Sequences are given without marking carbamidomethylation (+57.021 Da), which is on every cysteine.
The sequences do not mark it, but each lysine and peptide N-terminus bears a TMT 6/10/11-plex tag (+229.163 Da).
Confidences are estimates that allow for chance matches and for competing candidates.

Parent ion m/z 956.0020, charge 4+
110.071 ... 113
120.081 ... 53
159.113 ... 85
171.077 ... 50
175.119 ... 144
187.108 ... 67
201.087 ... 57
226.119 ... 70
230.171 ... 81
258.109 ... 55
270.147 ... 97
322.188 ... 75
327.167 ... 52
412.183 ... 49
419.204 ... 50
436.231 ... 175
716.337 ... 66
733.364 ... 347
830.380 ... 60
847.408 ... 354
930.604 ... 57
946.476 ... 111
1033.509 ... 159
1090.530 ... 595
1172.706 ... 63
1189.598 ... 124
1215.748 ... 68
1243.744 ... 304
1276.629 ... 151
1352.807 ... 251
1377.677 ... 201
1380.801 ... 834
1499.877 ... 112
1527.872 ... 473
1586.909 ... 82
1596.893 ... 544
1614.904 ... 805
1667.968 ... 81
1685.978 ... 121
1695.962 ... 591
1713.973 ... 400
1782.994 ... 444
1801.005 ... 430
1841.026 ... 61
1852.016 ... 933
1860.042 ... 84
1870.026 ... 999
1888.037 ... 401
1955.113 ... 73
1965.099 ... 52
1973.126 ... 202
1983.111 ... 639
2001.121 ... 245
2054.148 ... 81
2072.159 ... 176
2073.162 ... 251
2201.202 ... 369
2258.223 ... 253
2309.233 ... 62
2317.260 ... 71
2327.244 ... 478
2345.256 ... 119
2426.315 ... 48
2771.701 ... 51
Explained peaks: y1 175.119, y2 322.188, y3 436.231, y6 733.364, y7 847.408, y8 946.476, y9 1033.509, y10 1090.530, y11 1189.598, y12 1276.629, y13 1377.677, b4 930.604, b7 1172.706, b8 1243.744, b9 1380.801, b10 1527.872, b11 1614.904, b12 1713.973, b13 1801.005, b14 1888.037, b15 2001.121, b16 2072.159, b17 2201.202, b18 2258.223, b19 2345.256, y3-NH3 419.204, y6-NH3 716.337, y7-NH3 830.380, b11-H2O 1596.893, b12-H2O 1695.962, b13-H2O 1782.994, b14-H2O 1870.026, b15-H2O 1983.111, b16-H2O 2054.148, b19-H2O 2327.244, b20-H2O 2426.315, a8 1215.748, a9 1352.807, a10 1499.877, a11 1586.909, a12 1685.978, a14 1860.042, a15 1973.126, a19 2317.260, SV-CO internal 159.113, SV internal 187.108, AE internal 201.087, EQ internal 258.109, NPAE internal 412.183, imm H 110.071, imm F 120.081, tag ion 230.171, b16 M+1 2073.162
Candidate: LKTEQGGAHFSVSSLAEGSVTSVGSVNPAENFR, probability 99%
Mods: only the fixed ones; Chemical formula: C160[13C]8H268N44[15N]2O55; Backbone bonds with an ion: 25 of 32; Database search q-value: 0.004; From protein: X-ray repair cross-complementing protein 5 (XRCC5, P13010); Protein's organism: Homo sapiens

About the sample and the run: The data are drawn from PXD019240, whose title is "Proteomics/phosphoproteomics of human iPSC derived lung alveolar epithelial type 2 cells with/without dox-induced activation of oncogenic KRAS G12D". Taxonomy: Homo sapiens. Protease: trypsin. The spectra were recorded on Q Exactive HF-X. Fragments with a clear isotope pattern were recalculated as singly charged ions.